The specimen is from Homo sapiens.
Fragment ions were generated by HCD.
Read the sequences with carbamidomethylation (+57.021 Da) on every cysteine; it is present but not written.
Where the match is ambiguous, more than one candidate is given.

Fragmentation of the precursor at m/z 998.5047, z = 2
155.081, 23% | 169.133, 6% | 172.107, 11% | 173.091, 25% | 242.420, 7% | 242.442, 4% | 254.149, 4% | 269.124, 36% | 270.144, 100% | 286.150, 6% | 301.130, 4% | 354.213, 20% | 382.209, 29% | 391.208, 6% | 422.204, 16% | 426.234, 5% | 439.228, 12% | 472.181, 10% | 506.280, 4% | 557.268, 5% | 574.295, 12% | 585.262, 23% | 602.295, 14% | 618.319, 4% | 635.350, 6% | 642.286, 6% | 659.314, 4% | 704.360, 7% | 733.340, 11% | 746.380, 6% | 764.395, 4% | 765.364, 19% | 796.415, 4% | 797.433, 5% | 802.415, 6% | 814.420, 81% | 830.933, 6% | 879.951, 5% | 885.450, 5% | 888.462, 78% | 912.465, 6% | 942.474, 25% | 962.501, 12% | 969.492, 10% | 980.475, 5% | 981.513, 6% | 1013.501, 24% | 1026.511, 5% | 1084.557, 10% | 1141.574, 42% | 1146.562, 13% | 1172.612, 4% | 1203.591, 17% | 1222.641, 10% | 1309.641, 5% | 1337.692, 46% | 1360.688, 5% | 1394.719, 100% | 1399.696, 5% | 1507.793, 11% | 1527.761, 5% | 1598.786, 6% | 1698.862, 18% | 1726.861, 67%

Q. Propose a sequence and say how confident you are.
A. GYPGNIGPVGAAGAPGPHGPVGP
Assignment confidence: 95%

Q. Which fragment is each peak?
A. 1394.72: y17 | 814.42: y9 | 888.46: y21++ | 1337.69: y16 | 1141.57: y14 | 269.12: int PGN | 382.21: int PGNI | 173.09: y2 | 942.47: y11 | 1013.50: y12 | 585.26: b6-NH3 | 155.08: y2-H2O | 602.30: b6 | 574.30: a6 | 439.23: int PGNIG | 1507.79: y18 | 1084.56: y13 | 472.18: b5-NH3 | 912.47: b10 | 391.21: int HGPV | 642.29: b7-NH3 | 885.45: y10 | 879.95: y21-NH3++ | 426.23: y5 | 254.15: y3-H2O | 659.31: b7